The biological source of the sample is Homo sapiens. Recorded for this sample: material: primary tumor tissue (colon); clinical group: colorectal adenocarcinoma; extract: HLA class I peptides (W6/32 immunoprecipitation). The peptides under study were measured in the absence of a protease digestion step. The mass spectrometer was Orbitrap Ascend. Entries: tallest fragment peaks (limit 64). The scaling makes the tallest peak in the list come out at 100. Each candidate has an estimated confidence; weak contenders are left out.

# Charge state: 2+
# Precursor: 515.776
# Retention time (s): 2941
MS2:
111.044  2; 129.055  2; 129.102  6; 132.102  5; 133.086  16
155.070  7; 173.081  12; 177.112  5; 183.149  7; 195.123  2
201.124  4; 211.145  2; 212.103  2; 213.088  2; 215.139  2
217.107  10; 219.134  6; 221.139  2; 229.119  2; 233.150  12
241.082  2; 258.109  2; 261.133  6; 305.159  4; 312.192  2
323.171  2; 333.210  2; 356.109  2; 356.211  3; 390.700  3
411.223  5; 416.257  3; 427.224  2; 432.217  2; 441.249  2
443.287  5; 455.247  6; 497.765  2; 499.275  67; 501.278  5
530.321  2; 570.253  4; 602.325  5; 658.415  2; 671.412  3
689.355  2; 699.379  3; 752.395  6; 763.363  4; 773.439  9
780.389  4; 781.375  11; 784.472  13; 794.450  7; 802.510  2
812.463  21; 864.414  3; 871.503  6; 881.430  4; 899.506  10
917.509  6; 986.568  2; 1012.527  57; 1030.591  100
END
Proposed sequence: QEDSKPITL [probable]
Bond coverage: 5 of 8
Taxon: Homo sapiens
Order taken from the database: Q1-E2, S4-K5, P6-I7
Assignments: 233.15: y2 | 781.38: b7-NH3 | 773.44: y7 | 443.29: y4 | 132.10: y1 | 881.43: b8-H2O | 780.39: b7-H2O | 570.25: b5-H2O | 390.70: b7-H2O^2 | 241.08: b2-NH3 | 658.42: y6 | 215.14: y2-H2O | 356.11: b3-NH3 | 258.11: b2